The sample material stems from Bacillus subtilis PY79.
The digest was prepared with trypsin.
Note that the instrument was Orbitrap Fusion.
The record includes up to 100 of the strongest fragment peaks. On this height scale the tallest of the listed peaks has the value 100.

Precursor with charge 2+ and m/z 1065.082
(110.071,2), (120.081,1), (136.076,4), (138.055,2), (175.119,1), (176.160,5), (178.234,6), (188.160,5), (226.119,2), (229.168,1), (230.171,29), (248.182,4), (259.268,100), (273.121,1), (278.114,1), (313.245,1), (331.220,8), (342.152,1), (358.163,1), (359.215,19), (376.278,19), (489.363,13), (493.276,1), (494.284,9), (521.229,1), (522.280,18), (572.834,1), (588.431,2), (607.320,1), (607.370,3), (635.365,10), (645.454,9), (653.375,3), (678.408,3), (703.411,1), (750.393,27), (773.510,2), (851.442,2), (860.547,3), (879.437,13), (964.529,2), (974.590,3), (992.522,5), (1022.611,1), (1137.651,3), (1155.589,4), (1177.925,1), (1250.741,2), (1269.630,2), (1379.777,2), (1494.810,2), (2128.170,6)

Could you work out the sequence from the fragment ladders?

Precursor m/z 1065.082, charge 2+, neutral mass 2128.149 Da.

The y series goes from the C-terminus, and its starting value is water plus a proton (19.018):
y1 376.278: +357.260 = K(+229.16)
y2 489.363: +113.085 = L/I
y3 588.431: +99.068 = V
y4 645.454: +57.023 = G
y5 773.510: +128.056 = Q
y6 860.547: +87.037 = S
y7 974.590: +114.043 = N
y8 1137.651: +163.061 = Y
y9 1250.741: +113.090 = L/I
y10 1379.777: +129.036 = E
y11 1494.810: +115.033 = D
Last y ion to whole peptide (MH+): 634.35 = a gap (residues unknown)

b ions in order from the N-terminus, measured from a proton (1.007):
b1 359.215: +358.208 = E with the terminal +229.16
b2 522.280: +163.065 = Y
b3 635.365: +113.085 = L/I
b4 750.393: +115.028 = D
b5 879.437: +129.044 = E
b6 992.522: +113.085 = L/I
b7 1155.589: +163.067 = Y
b8 1269.630: +114.041 = N

Peptide matched to the spectrum: [TMT6plex]-EYLDEIYNSQGVLK[TMT6plex], computed mass 2128.146 Da. These steps cannot tell L from I.

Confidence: very high, 99%
Ion assignments: 136.08 [immonium Y], 230.17 [intact tag], 273.12 [int. SQG], 278.11 [int. YN], 331.22 [a(1)], 358.16 [int. LDE], 359.22 [b(1)], 376.28 [y(1)], 489.36 [y(2)], 494.28 [a(2)], 521.23 [int. YLDE], 522.28 [b(2)], 588.43 [y(3)], 607.37 [a(3)], 635.37 [b(3)], 645.45 [y(4)], 750.39 [b(4)], 773.51 [y(5)], 851.44 [a(5)], 860.55 [y(6)], 879.44 [b(5)], 964.53 [a(6)], 974.59 [y(7)], 992.52 [b(6)], 1137.65 [y(8)], 1155.59 [b(7)], 1250.74 [y(9)], 1269.63 [b(8)], 1379.78 [y(10)], 1494.81 [y(11)]